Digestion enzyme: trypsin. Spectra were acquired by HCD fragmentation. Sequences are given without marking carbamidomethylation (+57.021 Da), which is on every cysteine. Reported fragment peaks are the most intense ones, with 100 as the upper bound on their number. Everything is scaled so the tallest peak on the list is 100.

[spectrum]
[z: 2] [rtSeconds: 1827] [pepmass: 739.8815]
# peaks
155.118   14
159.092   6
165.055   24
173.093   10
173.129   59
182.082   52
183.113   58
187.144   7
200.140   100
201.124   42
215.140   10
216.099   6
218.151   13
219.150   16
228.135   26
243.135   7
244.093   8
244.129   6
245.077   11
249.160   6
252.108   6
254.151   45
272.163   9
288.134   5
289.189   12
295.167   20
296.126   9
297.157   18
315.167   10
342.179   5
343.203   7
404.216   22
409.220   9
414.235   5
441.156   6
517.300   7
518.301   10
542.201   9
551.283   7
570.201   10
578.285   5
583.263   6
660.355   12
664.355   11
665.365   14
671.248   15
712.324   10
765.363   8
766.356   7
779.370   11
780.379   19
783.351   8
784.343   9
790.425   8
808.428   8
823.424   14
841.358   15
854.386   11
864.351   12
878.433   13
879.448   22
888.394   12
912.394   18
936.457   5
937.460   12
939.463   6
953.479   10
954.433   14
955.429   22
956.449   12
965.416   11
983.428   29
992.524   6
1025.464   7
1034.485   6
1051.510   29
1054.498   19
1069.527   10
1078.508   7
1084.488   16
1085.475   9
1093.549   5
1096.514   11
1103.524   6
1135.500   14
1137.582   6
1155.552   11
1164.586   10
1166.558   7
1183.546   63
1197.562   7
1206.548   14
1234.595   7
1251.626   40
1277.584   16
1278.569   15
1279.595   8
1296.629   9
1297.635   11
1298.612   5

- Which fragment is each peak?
  y6+ (660.36); y7+ (823.42); y8+ (937.46); y9+ (1051.51); y10+ (1164.59); y11+ (1251.63); b2+ (228.14); b3+ (315.17); y9-NH3+ (1034.49); y11-NH3+ (1234.60); b3-H2O+ (297.16); a2+ (200.14)

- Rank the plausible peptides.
  NISINNYGDDLIK
Chance of being right: 0.99

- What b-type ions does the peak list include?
  b2 and b3.